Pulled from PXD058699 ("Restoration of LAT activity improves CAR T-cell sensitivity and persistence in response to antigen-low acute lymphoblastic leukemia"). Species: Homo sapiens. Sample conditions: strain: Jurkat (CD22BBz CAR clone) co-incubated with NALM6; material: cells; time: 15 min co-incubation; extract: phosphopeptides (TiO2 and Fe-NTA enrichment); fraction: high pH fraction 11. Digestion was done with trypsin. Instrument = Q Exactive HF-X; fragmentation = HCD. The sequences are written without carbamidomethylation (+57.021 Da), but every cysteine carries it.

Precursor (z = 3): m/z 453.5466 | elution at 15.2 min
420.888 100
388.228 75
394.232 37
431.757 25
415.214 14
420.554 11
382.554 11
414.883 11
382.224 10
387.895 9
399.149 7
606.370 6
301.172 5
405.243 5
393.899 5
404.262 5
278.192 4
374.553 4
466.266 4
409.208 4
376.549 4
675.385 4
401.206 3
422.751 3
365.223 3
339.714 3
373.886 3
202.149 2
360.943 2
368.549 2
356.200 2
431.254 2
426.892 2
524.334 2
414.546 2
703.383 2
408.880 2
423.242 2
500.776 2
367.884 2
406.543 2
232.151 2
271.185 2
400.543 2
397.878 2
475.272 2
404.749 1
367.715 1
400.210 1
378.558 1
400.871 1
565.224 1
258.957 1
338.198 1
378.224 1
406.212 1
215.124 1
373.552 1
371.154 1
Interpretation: S(ph)R(+6)S(ph)PSHTR(+6)PR(+6), 98%
Modified residues: phosphorylation on S1, a heavy SILAC label on R2, phosphorylation on S3, a heavy SILAC label on R8 and a heavy SILAC label on R10; Precursor error: +2.1 ppm; Backbone bonds with an ion: 5 of 9; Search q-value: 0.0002; Protein: Serine/arginine repetitive matrix protein 1 (SRRM1, Q8IYB3); Protein positions: 290-299; Measured neutral mass: 1357.618 Da
Interpreted peaks: b2-H3PO4 at 232.15, y4++ at 271.19, y2 at 278.19, y5++ at 339.71, y9+++ at 397.88, b3-H3PO4 at 399.15, p-H3PO4+++ at 420.89, y7-H2O++ at 422.75, y7-NH3++ at 423.24, y7++ at 431.76, y8-H3PO4++ at 466.27, y4-NH3 at 524.33